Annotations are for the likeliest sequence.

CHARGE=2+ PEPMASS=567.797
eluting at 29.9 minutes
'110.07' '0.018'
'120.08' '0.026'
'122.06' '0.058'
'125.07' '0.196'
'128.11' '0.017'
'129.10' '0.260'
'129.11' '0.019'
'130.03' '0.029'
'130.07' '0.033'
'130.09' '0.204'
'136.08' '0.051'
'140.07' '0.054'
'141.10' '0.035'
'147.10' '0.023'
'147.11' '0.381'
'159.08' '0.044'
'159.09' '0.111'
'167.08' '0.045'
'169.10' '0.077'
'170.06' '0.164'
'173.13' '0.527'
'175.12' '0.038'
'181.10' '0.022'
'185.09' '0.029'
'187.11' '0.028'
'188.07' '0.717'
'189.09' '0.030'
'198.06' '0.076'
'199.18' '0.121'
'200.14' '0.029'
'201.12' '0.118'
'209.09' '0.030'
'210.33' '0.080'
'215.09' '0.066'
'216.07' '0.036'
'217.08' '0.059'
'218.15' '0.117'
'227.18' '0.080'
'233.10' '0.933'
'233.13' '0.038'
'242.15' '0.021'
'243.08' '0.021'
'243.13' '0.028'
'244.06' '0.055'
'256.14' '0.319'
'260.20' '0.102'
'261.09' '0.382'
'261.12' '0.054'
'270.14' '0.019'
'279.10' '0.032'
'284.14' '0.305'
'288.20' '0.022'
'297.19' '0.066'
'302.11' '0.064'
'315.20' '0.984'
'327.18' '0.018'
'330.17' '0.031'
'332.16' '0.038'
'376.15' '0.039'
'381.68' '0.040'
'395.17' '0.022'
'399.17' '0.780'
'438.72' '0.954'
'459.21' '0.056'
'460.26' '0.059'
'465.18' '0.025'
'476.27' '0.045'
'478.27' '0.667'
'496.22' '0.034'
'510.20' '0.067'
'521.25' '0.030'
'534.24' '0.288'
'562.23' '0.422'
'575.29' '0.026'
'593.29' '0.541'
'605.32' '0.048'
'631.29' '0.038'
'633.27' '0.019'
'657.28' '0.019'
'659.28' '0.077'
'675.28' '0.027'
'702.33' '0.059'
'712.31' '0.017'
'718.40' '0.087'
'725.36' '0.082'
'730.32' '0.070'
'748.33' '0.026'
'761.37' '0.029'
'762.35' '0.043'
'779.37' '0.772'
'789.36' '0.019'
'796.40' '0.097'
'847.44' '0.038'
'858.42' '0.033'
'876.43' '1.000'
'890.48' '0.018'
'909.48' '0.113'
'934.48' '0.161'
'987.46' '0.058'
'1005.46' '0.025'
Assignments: 129.10 y(1)-H2O, 130.09 y(1)-NH3, 147.11 y(1), 173.13 a(2), 201.12 b(2), 260.20 y(2), 270.14 b(3)-H2O, 476.27 y(4), 605.32 y(5), 718.40 y(6), 847.44 y(7), 934.48 y(8)
Top candidate: SLSELETDIK
Estimated probability: 90%
Molecular formula: C48H83N11O20
Calculated mass: 1133.5816 Da
Backbone bonds with an ion: 7 of 9
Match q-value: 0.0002
From protein: Magnesium transporter MRS2 homolog, mitochondrial (MRS2, Q9HD23)
Protein positions: 240-249
Species: Homo sapiens
Measured neutral mass: 1133.579 Da
Likely also present: MEPWDYPAK (2+), giving 218.15 y(2), 261.09 b(2), 315.20 y(3), 478.27 y(4), 593.29 y(5), 779.37 y(6), 876.43 y(7), 1005.46 y(8)

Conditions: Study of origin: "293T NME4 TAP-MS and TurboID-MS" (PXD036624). Species sampled: Homo sapiens. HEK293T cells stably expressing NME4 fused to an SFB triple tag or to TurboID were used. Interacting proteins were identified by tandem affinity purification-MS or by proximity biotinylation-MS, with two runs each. Sample conditions: strain: HEK293T; material: cells; treatment: bait: NME4. The protease used was trypsin. Fragmentation: HCD; instrument: Q Exactive HF.